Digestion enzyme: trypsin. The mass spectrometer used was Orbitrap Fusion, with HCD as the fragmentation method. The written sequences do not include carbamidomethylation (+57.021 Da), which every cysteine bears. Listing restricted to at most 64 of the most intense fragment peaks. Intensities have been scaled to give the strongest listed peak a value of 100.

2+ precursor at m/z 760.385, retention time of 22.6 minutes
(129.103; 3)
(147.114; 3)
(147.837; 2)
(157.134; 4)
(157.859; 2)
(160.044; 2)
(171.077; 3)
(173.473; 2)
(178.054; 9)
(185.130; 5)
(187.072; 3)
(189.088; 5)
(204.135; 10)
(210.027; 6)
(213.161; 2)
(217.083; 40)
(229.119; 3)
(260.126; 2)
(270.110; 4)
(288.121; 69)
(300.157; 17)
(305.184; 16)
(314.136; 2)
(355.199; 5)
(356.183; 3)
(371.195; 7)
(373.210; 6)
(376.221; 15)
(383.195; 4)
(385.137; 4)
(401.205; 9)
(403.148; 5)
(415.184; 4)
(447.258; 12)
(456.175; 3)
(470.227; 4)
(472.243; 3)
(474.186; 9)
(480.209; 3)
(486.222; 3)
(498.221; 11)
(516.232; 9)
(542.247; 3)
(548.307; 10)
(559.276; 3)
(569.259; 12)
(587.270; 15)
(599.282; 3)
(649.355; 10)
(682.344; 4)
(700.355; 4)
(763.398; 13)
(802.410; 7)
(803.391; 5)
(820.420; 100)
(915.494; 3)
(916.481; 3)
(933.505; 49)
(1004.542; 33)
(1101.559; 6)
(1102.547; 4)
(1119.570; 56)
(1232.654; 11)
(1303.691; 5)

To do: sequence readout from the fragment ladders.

In neutral form, the 2+ precursor at m/z 760.385 has a mass of 1518.755 Da.

Start at 19.018 (water plus a proton) and follow the y series from the C-terminus:
y1 147.114: +128.096 = K
y2 204.135: +57.021 = G
y3 305.184: +101.049 = T
y4 376.221: +71.037 = A
y5 447.258: +71.037 = A
y6 548.307: +101.049 = T
y7 649.355: +101.048 = T
y8 763.398: +114.043 = N
y9 820.420: +57.022 = G
y10 933.505: +113.085 = L/I
y11 1004.542: +71.037 = A
y12 1119.570: +115.028 = D
y13 1232.654: +113.084 = L/I
y14 1303.691: +71.037 = A
Remaining mass between the last y ion and MH+: 216.07 = a gap (could be D + T, or E + S, in either order)

b-ion ladder, read starting at the N-terminus, from a single proton (1.007):
b2 217.083: +216.076 = a gap (could be D + T, or E + S, in either order)
b3 288.121: +71.038 = A
b4 401.205: +113.084 = L/I
b5 516.232: +115.027 = D
b6 587.270: +71.038 = A
b7 700.355: +113.085 = L/I

So far the sequence reads {216.076}ALDALGNTTAATGK, with masses in place of the unread parts. Leu and Ile weigh the same, so both are written L.

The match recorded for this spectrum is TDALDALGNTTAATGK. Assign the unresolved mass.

The gap of 216.076 is TD, calculated 216.075.
Calculated mass 1518.753 Da; observed 1518.755 Da.

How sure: 0.99
Annotation: 129.103 [y_1-H2O], 147.114 [y_1], 157.134 [int(AL-CO)], 185.130 [int(AL)], 187.072 [int(DA)], 189.088 [a_2], 204.135 [y_2], 217.083 [b_2], 229.119 [int(LD)], 260.126 [a_3], 270.110 [b_3-H2O], 288.121 [b_3], 300.157 [int(DAL)], 305.184 [y_3], 371.195 [int(ALDA)], 373.210 [a_4], 376.221 [y_4], 383.195 [b_4-H2O], 401.205 [b_4], 415.184 [int(DALD)], 447.258 [y_5], 498.221 [b_5-H2O], 516.232 [b_5], 548.307 [y_6], 559.276 [a_6], 569.259 [b_6-H2O], 587.270 [b_6], 649.355 [y_7], 682.344 [b_7-H2O], 700.355 [b_7], 763.398 [y_8], 802.410 [y_9-H2O], 803.391 [y_9-NH3], 820.420 [y_9], 915.494 [y_10-H2O], 916.481 [y_10-NH3], 933.505 [y_10], 1004.542 [y_11], 1101.559 [y_12-H2O], 1102.547 [y_12-NH3], 1119.570 [y_12], 1232.654 [y_13], 1303.691 [y_14]